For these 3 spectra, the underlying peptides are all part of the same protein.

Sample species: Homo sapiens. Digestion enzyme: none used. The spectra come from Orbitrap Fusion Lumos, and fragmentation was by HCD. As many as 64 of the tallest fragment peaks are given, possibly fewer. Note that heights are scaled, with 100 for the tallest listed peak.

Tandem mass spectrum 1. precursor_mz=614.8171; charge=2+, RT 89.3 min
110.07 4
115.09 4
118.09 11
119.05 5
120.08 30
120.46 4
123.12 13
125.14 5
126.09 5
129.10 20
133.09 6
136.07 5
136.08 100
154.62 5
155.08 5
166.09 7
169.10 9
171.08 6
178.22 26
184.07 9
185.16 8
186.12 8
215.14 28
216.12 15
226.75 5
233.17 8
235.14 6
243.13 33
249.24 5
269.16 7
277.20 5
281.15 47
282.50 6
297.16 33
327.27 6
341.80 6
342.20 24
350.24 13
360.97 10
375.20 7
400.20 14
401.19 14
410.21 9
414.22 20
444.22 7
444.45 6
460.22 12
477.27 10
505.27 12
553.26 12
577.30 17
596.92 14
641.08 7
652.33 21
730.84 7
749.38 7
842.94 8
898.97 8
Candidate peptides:
- LEVYFPAQYV [confident]
Peak identities:
136.08 imm Y
281.15 y_2
297.16 PAQ internal
243.13 b_2
120.08 imm F
215.14 a_2
342.20 b_3
652.33 b_5
577.30 y_5
460.22 PAQY internal
505.27 b_4
118.09 y_1
477.27 a_4
169.10 PA internal
410.21 VYF internal
749.38 b_6
444.22 FPAQ internal

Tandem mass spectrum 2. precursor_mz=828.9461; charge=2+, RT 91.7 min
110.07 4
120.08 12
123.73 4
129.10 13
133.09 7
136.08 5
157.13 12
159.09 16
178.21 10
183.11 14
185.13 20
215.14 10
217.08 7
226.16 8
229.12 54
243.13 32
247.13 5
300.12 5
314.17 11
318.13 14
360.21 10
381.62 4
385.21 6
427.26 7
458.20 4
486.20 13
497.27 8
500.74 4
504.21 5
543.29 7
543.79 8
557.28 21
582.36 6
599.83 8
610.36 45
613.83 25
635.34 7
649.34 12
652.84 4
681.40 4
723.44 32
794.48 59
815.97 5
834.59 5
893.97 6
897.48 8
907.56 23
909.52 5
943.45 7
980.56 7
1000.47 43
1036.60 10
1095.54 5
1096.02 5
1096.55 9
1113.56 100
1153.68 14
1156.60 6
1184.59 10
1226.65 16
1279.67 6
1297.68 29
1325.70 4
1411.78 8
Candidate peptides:
- TDTWPKDVGILALEV [confident]
Peak identities:
1113.56 b_10
229.12 y_2-H2O
610.36 PKDVGI internal
1000.47 b_9
243.13 LE internal
1297.68 b_12
613.83 b_11 2+
557.28 b_10 2+
185.13 LA internal
1226.65 b_11
159.09 imm W
318.13 b_3
1153.68 y_11
486.20 b_4-H2O
157.13 LA-CO internal
649.34 b_12 2+
314.17 ALE internal
360.21 y_3
215.14 LE-CO internal
226.16 PK internal
497.27 PKDVG internal
217.08 b_2
943.45 b_8
427.26 LALE internal
1279.67 b_12-H2O
385.21 DVGI internal
300.12 b_3-H2O
1095.54 b_10-H2O
504.21 b_4
247.13 y_2
500.74 b_9 2+

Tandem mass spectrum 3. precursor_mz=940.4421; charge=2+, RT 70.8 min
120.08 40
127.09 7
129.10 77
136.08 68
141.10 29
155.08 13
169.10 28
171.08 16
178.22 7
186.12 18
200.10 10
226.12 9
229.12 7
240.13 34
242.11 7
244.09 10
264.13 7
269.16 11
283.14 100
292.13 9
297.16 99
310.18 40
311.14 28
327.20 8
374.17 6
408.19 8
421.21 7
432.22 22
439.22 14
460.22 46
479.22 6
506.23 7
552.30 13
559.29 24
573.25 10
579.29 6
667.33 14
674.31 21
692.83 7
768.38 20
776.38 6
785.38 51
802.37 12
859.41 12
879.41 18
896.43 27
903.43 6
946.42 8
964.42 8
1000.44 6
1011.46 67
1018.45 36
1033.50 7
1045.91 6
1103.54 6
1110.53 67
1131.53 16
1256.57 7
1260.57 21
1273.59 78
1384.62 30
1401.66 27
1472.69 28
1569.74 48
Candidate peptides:
- YFPAQYVDQTDLEKY [confident]
Peak identities:
283.14 a_2
297.16 PAQ internal
1273.59 y_10
136.08 imm Y
1110.53 y_9
1011.46 y_8
785.38 y_13 2+
1569.74 y_13
460.22 PAQY internal
120.08 imm F
310.18 y_2
1384.62 y_11-NH3
141.10 PA-CO internal
311.14 b_2
1472.69 y_12
169.10 PA internal
896.43 y_7
1401.66 y_11
559.29 PAQYV internal
674.31 PAQYVD internal
768.38 y_6
879.41 y_7-NH3
667.33 y_5
439.22 y_3
552.30 y_4
244.09 DQ internal
200.10 AQ internal
292.13 QY internal
408.19 b_3
1256.57 y_10-NH3
421.21 y_3-H2O
229.12 DL internal
506.23 QYVD internal
264.13 QY-CO internal
776.38 y_13-H2O 2+
479.22 b_4

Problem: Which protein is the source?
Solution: Hydroxymethylglutaryl-CoA synthase, mitochondrial (HMGCS2, P54868).

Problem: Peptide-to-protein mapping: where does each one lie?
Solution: TDTWPKDVGILALEV (47-61), LEVYFPAQYV (59-68), YFPAQYVDQTDLEKY (62-76).

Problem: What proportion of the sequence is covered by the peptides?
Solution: 30 of its 508 residues (6%).